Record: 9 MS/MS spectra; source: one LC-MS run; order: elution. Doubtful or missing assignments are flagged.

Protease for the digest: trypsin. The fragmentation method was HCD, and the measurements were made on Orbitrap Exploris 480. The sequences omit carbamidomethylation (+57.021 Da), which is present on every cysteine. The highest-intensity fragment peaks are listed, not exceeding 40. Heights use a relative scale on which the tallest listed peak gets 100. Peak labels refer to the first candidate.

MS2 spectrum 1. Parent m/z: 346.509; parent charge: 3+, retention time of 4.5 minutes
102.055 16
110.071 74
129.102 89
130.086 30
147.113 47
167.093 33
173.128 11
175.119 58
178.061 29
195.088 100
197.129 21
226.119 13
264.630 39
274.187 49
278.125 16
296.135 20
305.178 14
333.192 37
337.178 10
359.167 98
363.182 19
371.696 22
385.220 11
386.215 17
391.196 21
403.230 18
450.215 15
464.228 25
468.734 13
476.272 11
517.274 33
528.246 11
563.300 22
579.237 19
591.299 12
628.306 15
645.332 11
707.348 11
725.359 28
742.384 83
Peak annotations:
y1 175.119
y2 274.187
y3 403.230
y4 517.274
y5 645.332
y6 742.384
y6++ 371.696
y8++ 468.734
b3 296.135
y3-H2O 385.220
y5-NH3 628.306
y6-NH3 725.359
y6-NH3++ 363.182
b3-H2O 278.125
E immonium 102.055
H immonium 110.071
Peptide: TGHPQNEVR [0.99]

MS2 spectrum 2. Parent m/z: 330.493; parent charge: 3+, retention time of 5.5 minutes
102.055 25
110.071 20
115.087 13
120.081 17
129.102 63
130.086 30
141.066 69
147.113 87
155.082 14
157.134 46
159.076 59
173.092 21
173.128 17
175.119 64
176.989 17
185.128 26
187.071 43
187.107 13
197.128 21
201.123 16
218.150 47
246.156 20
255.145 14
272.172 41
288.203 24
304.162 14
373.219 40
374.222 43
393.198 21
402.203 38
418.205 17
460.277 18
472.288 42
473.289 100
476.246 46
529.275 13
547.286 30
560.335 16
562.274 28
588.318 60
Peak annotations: no ion series assigned
Peptide: no reliable match

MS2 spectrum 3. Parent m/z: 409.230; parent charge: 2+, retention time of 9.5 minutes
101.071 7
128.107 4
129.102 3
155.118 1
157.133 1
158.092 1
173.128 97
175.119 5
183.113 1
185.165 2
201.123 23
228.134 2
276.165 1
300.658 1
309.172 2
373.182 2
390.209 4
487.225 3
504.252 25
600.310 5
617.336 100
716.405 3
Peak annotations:
y1 175.119
y2 276.165
y3 390.209
y4 504.252
y5 617.336
y5++ 309.172
y6 716.405
b2 201.123
y1-NH3 158.092
y3-NH3 373.182
y4-NH3 487.225
y5-NH3 600.310
y5-NH3++ 300.658
b2-H2O 183.113
a2 173.128
internal LN 228.134
Peptide: TVLNNTR [0.99]

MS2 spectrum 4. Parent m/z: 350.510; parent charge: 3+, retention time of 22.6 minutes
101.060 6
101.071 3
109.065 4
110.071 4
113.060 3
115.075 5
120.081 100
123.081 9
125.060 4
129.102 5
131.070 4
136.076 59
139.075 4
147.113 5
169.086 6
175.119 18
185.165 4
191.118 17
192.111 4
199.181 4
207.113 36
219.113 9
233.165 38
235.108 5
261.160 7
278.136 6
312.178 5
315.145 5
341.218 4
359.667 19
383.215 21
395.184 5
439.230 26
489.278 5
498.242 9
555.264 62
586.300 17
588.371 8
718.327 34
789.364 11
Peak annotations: no ion series assigned
Peptide: no confident match

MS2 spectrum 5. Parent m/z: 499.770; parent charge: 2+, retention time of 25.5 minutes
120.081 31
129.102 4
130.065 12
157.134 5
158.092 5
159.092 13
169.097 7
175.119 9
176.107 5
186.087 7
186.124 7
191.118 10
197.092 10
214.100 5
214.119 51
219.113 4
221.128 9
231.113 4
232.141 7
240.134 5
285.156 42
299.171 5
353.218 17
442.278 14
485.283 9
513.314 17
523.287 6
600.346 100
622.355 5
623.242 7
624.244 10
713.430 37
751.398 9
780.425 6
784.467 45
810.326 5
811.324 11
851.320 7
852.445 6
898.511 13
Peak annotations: no ion series assigned
Peptide: unassigned

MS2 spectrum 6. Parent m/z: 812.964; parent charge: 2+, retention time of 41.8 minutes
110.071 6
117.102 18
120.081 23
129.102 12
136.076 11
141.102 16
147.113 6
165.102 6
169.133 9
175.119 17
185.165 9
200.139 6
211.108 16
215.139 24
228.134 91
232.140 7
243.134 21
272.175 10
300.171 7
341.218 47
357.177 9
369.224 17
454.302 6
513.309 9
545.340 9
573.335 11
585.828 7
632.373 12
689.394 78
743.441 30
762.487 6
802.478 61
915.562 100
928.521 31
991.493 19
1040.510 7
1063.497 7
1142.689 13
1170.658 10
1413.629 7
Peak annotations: no ion series assigned
Peptide: no peptide assigned

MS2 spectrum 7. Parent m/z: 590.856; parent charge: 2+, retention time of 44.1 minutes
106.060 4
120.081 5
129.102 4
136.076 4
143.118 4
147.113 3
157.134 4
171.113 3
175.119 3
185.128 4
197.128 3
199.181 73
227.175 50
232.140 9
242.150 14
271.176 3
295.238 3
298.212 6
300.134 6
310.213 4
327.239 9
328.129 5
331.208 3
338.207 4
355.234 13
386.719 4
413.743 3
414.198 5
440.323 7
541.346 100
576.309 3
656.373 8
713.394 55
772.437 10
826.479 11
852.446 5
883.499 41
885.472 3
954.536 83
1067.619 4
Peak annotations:
y1 175.119
y2 232.140
y5 541.346
y11 1067.619
b2 171.113
b3 242.150
b5 414.198
a2 143.118
internal LVP 310.213
Peptide: LGAGDLLLVPGR [0.70]

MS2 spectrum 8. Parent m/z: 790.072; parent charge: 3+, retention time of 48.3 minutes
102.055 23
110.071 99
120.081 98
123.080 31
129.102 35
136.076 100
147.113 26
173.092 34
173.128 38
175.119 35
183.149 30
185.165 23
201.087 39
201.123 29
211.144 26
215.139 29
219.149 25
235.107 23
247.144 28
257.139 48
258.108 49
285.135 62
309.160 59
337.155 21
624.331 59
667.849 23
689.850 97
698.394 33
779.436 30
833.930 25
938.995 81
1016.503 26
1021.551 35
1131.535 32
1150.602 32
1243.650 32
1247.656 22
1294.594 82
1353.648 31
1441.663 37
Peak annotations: no ion series assigned
Peptide: not identified

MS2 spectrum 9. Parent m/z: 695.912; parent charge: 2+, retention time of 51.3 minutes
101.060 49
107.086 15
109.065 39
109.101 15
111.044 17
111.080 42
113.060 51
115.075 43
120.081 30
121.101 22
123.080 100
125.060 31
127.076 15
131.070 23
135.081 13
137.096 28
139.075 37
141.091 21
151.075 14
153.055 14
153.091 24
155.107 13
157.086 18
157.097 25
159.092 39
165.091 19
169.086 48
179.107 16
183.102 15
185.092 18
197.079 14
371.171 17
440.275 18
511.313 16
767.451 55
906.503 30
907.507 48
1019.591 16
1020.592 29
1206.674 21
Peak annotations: no ion series assigned
Peptide: unknown